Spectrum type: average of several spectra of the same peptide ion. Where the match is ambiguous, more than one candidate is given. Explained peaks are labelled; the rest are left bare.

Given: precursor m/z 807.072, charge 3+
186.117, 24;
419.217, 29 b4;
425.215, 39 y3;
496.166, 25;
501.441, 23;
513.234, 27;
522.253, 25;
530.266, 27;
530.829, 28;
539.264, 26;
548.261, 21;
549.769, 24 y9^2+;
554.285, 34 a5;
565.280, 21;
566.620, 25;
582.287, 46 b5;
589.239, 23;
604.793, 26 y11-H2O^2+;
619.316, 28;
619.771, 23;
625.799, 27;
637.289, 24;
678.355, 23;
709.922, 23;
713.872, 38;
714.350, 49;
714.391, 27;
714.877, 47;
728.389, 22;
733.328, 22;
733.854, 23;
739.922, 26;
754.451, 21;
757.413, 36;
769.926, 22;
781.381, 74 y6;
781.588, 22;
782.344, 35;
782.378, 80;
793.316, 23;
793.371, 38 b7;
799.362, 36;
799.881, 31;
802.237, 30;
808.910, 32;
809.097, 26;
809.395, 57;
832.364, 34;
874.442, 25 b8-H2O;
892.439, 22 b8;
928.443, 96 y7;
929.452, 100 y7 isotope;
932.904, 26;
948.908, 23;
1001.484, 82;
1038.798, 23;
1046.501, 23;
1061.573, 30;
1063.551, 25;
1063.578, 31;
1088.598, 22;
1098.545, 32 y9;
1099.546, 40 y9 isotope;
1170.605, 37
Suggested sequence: VGYVYPNVN[Deamidated]SVGAGLFLNEMFK
Probability: 0.70
Alternatives: VGYVYPNVNSVGAGLFLN[Deamidated]EMFK (0.20)

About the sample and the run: The sample analysed here came from Zea mays. Method used for fragmentation: CID.